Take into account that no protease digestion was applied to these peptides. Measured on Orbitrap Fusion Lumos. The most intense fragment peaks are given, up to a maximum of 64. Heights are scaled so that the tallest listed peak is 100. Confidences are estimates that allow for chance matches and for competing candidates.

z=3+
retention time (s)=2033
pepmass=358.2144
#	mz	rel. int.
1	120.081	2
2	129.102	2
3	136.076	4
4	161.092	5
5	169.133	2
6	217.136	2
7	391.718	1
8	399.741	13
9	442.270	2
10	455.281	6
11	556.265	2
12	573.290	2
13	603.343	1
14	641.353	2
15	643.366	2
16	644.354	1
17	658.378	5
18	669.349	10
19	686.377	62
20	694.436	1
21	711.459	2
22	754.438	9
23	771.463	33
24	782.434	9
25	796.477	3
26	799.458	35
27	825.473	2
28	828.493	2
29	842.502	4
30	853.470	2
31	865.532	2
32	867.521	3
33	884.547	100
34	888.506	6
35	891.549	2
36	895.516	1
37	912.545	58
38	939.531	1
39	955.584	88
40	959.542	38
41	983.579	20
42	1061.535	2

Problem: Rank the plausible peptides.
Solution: IMRERLLAA [high, 95%]

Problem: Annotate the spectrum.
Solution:
161.092 y2 +AA
959.542 y8
686.377 b5
799.458 b6 +L
912.545 b7 +L
983.579 b8 +A
669.349 b5-NH3
782.434 b6-NH3
391.718 b6-NH3^2
895.516 b7-NH3
217.136 a2
658.378 a5
771.463 a6
884.547 a7
955.584 a8
573.290 internal-MRER

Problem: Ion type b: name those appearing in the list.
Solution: b5, b6, b7 and b8.

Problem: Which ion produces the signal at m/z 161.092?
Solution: m/z 161.092 = y2; the last 2 residues (AA), charge 1+.

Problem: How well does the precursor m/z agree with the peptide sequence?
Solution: Compared with the calculated m/z (358.2147), the error amounts to -0.9 ppm.